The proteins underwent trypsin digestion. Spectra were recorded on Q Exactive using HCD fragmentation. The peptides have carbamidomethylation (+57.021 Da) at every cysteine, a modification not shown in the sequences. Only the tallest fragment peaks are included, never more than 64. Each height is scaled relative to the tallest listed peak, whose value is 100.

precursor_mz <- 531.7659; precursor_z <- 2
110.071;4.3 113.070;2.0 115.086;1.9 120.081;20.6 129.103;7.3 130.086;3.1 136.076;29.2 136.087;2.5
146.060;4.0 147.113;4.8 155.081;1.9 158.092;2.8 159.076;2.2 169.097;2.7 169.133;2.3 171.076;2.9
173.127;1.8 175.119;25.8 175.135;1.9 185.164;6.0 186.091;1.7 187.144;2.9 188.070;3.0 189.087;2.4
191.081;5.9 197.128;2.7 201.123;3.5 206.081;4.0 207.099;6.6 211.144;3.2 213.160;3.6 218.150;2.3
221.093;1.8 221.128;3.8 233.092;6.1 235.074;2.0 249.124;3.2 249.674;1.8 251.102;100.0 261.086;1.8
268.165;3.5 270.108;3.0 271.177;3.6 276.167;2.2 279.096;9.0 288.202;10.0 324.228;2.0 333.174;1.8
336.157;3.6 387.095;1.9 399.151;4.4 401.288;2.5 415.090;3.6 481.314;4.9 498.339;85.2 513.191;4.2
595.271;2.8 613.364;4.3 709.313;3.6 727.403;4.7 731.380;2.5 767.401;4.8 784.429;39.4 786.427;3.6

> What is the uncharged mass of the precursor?
Neutral mass: 1061.517 Da; formula: (m/z − 1.00728) × 2.

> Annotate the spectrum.
251.10 [a2]; 498.34 [y4]; 784.43 [y7]; 136.08 [imm. Y]; 175.12 [y1]; 288.20 [y2]; 279.10 [b2]; 481.31 [y4-NH3]; 767.40 [y7-NH3]; 727.40 [y6]; 613.36 [y5]; 271.18 [y2-NH3]; 211.14 [internal PL]; 158.09 [y1-NH3]; 401.29 [y3]; 324.23 [internal PLL]; 261.09 [b2-H2O]; 221.09 [internal YG]; 249.67 [y4++]

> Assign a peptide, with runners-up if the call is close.
DYGNDPLLR 99%

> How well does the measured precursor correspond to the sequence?
Computed m/z 531.7644, giving +2.9 ppm error.

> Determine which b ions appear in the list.
b2.

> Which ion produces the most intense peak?
m/z 251.102 is identified as a2, representing the first 2 residues (DY), charge 1+, minus CO.

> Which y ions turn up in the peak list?
y1, y2, y3, y4, y5, y6 and y7.